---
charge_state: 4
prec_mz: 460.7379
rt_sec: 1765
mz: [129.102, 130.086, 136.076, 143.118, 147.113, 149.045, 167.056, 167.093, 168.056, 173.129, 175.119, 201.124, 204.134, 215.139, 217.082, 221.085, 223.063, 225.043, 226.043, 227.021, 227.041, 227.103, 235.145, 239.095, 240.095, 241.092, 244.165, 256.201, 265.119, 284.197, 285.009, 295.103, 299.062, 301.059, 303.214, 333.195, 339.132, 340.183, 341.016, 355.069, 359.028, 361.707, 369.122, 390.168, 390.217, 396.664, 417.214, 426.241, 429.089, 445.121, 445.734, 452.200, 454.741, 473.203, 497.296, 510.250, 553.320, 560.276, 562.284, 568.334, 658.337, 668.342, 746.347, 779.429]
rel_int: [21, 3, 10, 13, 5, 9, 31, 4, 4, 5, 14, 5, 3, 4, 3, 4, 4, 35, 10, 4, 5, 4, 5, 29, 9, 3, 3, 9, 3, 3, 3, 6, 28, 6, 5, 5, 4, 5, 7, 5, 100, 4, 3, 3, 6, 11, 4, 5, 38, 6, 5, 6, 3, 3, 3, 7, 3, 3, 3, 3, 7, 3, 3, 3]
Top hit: LPEYTLSQEGGPAH(+57.02)KR [toss-up, 40%]; other [toss-up, 60%]
Measured neutral mass: 1838.922 Da
Interpreted peaks: Y immonium 136.076, y1 175.119, y2 303.214, y5^2 333.195, b3 340.183, y6^2 361.707, y7^2 390.217, y8-H2O^2 445.734, y8^2 454.741, y3 497.296, y9-NH3^2 510.250, y10^2 562.284, y4 568.334, y7 779.429

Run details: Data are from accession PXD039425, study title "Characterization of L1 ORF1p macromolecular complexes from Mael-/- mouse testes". Derived from Mus musculus. Digestion enzyme: trypsin. Acquisition: HCD on Q Exactive.